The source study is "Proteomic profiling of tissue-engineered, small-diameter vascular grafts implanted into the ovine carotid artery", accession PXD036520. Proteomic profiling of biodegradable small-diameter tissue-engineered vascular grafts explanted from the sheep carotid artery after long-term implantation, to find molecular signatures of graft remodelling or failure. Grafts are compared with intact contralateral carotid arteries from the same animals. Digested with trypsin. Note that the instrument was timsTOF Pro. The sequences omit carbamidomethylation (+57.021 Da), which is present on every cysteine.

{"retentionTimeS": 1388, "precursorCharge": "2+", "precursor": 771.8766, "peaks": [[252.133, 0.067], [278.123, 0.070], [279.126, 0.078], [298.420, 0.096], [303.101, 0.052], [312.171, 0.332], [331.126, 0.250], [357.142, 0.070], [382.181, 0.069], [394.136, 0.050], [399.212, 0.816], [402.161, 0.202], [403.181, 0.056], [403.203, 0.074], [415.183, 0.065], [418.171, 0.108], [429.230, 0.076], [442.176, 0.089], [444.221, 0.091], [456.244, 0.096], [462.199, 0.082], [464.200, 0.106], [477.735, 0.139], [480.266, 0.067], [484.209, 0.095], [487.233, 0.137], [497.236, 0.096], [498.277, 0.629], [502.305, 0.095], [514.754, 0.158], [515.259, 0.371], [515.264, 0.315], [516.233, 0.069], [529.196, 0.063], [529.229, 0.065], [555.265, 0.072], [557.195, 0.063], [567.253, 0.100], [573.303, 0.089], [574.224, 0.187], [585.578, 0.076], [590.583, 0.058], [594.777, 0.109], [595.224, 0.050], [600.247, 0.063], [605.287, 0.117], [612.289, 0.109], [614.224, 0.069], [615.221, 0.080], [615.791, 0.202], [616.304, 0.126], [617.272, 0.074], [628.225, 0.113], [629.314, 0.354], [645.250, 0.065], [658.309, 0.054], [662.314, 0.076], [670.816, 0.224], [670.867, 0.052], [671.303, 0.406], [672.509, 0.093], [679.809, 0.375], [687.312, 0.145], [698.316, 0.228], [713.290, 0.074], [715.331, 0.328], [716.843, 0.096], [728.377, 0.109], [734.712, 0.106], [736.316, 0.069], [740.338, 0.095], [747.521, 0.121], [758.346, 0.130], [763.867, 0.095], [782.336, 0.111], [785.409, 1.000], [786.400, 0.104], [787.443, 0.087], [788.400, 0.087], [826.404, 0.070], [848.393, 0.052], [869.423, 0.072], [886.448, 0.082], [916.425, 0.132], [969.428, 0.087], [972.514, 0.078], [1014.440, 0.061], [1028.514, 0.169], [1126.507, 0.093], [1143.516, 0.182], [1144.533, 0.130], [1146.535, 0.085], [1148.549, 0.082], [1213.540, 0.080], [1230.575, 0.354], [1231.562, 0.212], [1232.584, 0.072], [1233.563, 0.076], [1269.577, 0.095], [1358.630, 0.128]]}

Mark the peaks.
[(399.212, "y_3+"), (498.277, "y_4+"), (629.314, "y_5+"), (728.377, "y_6+"), (785.409, "y_7+"), (1028.514, "y_9+"), (514.754, "y_9++"), (1143.516, "y_10+"), (1230.575, "y_11+"), (615.791, "y_11++"), (1358.630, "y_12+"), (679.809, "y_12++"), (715.331, "y_13++"), (758.346, "b_7+"), (1144.533, "b_11+"), (1231.562, "b_12+"), (382.181, "y_3-NH3+"), (480.266, "y_4-H2O+"), (612.289, "y_5-NH3+"), (477.735, "y_8-NH3++"), (1126.507, "y_10-NH3+"), (1213.540, "y_11-NH3+"), (670.816, "y_12-H2O++"), (671.303, "y_12-NH3++"), (497.236, "b_5-H2O+"), (740.338, "b_7-H2O+"), (331.126, "int(QSN(+0.98))"), (402.161, "int(AQSN(+0.98))")]

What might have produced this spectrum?
LAQSN(+0.98)GWGVMVSHR
P(correct): 0.99

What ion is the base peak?
The ion y_7+ gives the peak at m/z 785.409; it corresponds to the last 7 residues (GVMVSHR), charge 1+.

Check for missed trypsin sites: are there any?
No missed cleavages.

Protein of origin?
phosphopyruvate hydratase (JEQ12_003735, A0A836A8M8), residues 376 to 389; the same sequence is also encoded elsewhere (other genes: 2).